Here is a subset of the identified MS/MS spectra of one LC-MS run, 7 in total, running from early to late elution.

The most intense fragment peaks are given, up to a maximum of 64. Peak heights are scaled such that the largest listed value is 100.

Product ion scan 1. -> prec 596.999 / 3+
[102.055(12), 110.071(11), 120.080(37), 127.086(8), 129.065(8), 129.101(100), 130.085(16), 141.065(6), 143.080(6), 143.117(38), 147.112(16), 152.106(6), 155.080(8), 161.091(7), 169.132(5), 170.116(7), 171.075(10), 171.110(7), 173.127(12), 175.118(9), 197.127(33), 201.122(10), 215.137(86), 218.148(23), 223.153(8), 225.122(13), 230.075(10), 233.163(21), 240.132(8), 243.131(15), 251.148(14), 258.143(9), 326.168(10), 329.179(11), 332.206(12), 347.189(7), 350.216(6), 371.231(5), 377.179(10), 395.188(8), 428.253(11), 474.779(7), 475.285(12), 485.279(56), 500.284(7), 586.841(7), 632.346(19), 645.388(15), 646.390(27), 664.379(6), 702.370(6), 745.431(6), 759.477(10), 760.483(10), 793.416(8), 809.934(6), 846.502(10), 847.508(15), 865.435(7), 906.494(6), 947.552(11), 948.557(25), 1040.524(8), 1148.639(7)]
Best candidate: AVNDIKGGKIEFRVDK
Reliability: fairly high
Molecular formula: C79H133N23O24; Explained intensity: 28%
Annotation:
imm E: 102.055
imm F: 120.080
y_1-H2O: 129.101
y_1-NH3: 130.085
a_2: 143.117
y_1: 147.112
b_2: 171.110
y_4-NH3: 500.284
y_5: 664.379
y_6: 793.416
y_14^2+: 809.934
y_7: 906.494
y_10: 1148.639

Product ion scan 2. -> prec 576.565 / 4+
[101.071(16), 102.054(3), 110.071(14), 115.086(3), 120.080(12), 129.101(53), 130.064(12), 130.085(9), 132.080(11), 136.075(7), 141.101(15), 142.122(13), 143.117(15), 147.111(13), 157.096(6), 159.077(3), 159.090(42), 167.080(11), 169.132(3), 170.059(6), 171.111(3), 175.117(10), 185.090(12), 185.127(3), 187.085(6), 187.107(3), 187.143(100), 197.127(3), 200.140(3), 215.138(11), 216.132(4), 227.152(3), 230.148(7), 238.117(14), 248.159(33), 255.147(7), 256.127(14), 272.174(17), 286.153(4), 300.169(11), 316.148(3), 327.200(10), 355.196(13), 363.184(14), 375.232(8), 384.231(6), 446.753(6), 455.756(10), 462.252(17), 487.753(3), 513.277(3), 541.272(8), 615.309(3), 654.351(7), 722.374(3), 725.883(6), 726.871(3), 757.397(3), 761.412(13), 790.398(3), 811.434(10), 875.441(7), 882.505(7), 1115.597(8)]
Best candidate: TLGGIREM[+15.9949]SKVPSAVWIVDTK
Reliability: fairly high
Molecular formula: C102H171N27O31S; Explained intensity: 55%
Annotation:
imm E: 102.054
y_1-H2O: 129.101
y_1-NH3: 130.085
y_1: 147.111
imm W: 159.090
a_2: 187.143
b_2-H2O: 197.127
b_2: 215.138
y_2-H2O: 230.148
int PSA-H2O: 238.117
y_2: 248.159
int PSA: 256.127
int VDT: 316.148
b_7-H2O^2+: 355.196
y_3: 363.184
int GGIR: 384.231
y_4: 462.252
int PSAVW: 541.272
int PSAVWI: 654.351
b_14^2+: 722.374
y_6: 761.412
y_10: 1115.597

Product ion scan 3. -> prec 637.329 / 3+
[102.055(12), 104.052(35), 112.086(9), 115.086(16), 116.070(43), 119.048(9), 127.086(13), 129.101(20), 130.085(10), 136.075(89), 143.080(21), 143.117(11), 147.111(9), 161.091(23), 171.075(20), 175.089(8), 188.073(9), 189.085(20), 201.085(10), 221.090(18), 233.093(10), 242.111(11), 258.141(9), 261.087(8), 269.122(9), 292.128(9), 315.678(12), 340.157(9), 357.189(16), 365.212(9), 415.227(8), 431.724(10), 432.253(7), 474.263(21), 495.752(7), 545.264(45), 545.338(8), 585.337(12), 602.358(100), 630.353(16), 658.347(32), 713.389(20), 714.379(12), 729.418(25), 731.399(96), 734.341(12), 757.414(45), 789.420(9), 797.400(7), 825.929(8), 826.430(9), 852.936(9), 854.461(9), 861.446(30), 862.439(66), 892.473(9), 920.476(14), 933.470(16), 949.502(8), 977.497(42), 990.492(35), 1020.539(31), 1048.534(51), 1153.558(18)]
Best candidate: STAERIVYGAMEGLREK
Reliability: high
Molecular formula: C81H136N24O27S; Explained intensity: 80%
Annotation:
imm E: 102.055
imm M: 104.052
imm R-NH3: 112.086
y_1-H2O: 129.101
y_1-NH3: 130.085
imm Y: 136.075
y_1: 147.111
a_2: 161.091
b_2-H2O: 171.075
b_2: 189.085
int AE: 201.085
int YG: 221.090
int ME-CO: 233.093
b_3-H2O: 242.111
y_2-H2O: 258.141
int ME: 261.087
int YGA: 292.128
y_3-NH3: 415.227
y_7^2+: 431.724
y_3: 432.253
y_9^2+: 495.752
b_5: 545.264
y_4: 545.338
y_5: 602.358
a_6: 630.353
b_6: 658.347
y_6-H2O: 713.389
y_6-NH3: 714.379
a_7: 729.418
y_6: 731.399
b_7: 757.414
y_14^2+: 825.929
y_14^2+ isotope: 826.430
y_15-NH3^2+: 852.936
y_15^2+: 861.446
y_7: 862.439
b_8: 920.476
y_8: 933.470
a_9: 949.502
b_9: 977.497
y_9: 990.492
a_10: 1020.539
b_10: 1048.534
y_10: 1153.558

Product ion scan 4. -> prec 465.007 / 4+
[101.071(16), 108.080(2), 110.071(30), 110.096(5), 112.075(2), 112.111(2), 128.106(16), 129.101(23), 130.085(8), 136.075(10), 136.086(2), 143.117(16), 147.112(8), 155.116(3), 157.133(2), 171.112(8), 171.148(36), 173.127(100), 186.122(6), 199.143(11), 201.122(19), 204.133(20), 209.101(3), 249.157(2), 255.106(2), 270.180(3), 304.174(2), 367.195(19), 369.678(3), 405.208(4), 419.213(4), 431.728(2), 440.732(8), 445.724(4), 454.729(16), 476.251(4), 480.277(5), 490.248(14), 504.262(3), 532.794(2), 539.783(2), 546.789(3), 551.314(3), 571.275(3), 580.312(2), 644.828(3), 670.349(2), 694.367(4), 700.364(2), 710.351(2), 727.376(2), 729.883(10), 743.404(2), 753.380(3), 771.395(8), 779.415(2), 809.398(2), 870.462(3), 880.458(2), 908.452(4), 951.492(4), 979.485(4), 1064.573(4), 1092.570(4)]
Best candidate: TVVVAVEDRVTHALYGK
Reliability: high
Molecular formula: C83H137N23O25; Explained intensity: 67%
Annotation:
imm H: 110.071
y_1-H2O: 129.101
y_1-NH3: 130.085
imm Y: 136.075
int VA-CO: 143.117
y_1: 147.112
int VA: 171.112
int VV-CO: 171.148
a_2: 173.127
y_2-H2O: 186.122
int VV: 199.143
b_2: 201.122
y_2: 204.133
int HA: 209.101
int VVA: 270.180
y_3: 367.195
int ALYG: 405.208
y_4: 480.277
y_5: 551.314
y_10^2+: 580.312
y_11^2+: 644.828
y_12^2+: 694.367
y_13^2+: 729.883
y_14^2+: 779.415

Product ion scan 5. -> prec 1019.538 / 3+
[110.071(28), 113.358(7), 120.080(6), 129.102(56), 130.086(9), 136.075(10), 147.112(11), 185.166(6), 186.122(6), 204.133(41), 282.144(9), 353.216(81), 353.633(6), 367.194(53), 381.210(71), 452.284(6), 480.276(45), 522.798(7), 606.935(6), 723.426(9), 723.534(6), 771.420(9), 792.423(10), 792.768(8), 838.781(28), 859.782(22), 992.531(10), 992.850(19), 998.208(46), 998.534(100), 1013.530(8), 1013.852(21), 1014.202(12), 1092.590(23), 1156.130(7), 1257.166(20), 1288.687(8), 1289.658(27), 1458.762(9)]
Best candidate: [-17.0265]-QGLVVSDKM[+15.9949]DKTVVVAVEDRVTHALYGK
Reliability: fairly high
Molecular formula: C134H222N36O43S; Explained intensity: 55%
Annotation:
imm H: 110.071
y_1-H2O: 129.102
y_1-NH3: 130.086
imm Y: 136.075
y_1: 147.112
y_2-H2O: 186.122
y_2: 204.133
b_3: 282.144
a_4: 353.216
y_3: 367.194
b_4: 381.210
a_5: 452.284
b_5: 480.276
y_9^2+: 522.798
b_8-H2O: 792.423
parent-H2O^3+: 1013.530
parent-NH3^3+: 1013.852
y_13: 1458.762

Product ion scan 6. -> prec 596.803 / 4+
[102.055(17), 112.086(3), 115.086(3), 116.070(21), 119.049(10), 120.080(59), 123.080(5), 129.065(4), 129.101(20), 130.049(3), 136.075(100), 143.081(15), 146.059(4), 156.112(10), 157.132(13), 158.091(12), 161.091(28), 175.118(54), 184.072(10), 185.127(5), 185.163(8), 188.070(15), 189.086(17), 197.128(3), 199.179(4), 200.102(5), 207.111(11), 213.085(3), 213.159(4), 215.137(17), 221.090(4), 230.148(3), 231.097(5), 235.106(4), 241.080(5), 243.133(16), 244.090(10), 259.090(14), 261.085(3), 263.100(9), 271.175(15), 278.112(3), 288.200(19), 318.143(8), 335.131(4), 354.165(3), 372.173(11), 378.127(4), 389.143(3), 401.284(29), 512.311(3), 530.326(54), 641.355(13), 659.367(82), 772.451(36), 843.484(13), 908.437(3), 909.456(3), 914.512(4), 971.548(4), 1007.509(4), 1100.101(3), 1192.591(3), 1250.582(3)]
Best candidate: TSFDDTKLVENYGAALEEILR
Reliability: high
Molecular formula: C105H166N26O37; Explained intensity: 86%
Annotation:
imm E: 102.055
imm R-NH3: 112.086
int AA-CO: 115.086
imm F: 120.080
int GA: 129.065
imm Y: 136.075
int AA: 143.081
int AL-CO: 157.132
y_1-NH3: 158.091
a_2: 161.091
y_1: 175.118
int AL: 185.127
int LV-CO: 185.163
b_2: 189.086
int GAA: 200.102
int SF-CO: 207.111
int LV: 213.159
int LE-CO: 215.137
int YG: 221.090
int TK: 230.148
int EE-CO: 231.097
int SF: 235.106
int EE-H2O: 241.080
int LE: 243.133
int EN: 244.090
int EE: 259.090
int FD: 263.100
y_2-NH3: 271.175
int NY: 278.112
y_2: 288.200
b_3-H2O: 318.143
int NYG: 335.131
int LEE-H2O: 354.165
int LEE: 372.173
int FDD: 378.127
y_3: 401.284
y_4-H2O: 512.311
y_4: 530.326
y_5-H2O: 641.355
y_5: 659.367
y_6: 772.451
y_7: 843.484
b_8: 908.437
y_9: 971.548
b_9: 1007.509
parent^2+: 1192.591
b_11: 1250.582

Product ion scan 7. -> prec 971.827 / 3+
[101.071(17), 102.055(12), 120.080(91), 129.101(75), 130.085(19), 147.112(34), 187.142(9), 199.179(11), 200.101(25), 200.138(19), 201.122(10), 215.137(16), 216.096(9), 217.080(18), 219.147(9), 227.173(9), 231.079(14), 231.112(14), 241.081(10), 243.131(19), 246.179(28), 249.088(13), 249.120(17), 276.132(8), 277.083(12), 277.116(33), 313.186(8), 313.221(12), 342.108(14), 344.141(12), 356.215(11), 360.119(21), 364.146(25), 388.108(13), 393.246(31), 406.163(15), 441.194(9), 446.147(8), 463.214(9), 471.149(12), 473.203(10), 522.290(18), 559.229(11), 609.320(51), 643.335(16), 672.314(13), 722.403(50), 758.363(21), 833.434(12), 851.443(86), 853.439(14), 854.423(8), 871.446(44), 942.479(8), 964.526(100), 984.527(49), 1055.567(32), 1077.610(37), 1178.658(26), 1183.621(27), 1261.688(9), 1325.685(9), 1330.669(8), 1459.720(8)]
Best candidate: AKLSQDDLLAQFEEM[+15.9949]TLIELSEFVK
Reliability: high
Molecular formula: C130H209N29O44S; Explained intensity: 88%
Annotation:
imm Q: 101.071
imm E: 102.055
imm F: 120.080
y_1-H2O: 129.101
y_1-NH3: 130.085
y_1: 147.112
int TL-CO: 187.142
int LL-CO: 199.179
int AQ: 200.101
b_2: 200.138
int LS: 201.122
int TL: 215.137
int SQ: 216.096
int SE: 217.080
int LL: 227.173
int M[+15.9949]T-H2O: 231.079
int IE: 243.131
y_2: 246.179
int M[+15.9949]T: 249.088
int FE-CO: 249.120
int QF: 276.132
int EM[+15.9949]: 277.083
int FE: 277.116
int LAQ: 313.186
b_3: 313.221
int DDL: 344.141
int LIE: 356.215
int SEF: 364.146
y_3: 393.246
int SQDD: 446.147
int SEFV: 463.214
y_4: 522.290
y_5: 609.320
b_6: 643.335
y_6: 722.403
b_7: 758.363
y_7-H2O: 833.434
y_7: 851.443
b_8-H2O: 853.439
b_8-NH3: 854.423
b_8: 871.446
y_8: 964.526
b_9: 984.527
b_10: 1055.567
y_9: 1077.610
y_10: 1178.658
b_11: 1183.621
y_11-CH4SO: 1261.688
y_11: 1325.685
b_13: 1459.720

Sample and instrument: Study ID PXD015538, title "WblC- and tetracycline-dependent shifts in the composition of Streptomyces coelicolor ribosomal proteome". Source species: Streptomyces coelicolor A3(2). YEME cultures treated with 0.25 µg/ml tetracycline for 2 h; 70S ribosomes purified by sucrose gradient, urea denatured, reduced, alkylated, trypsin digested, C18 cleaned; nanoLC C18 100 min gradient, Q Exactive HCD, label-free quantification in MaxQuant. Digestion enzyme: trypsin. Spectra were recorded on Q Exactive using HCD fragmentation.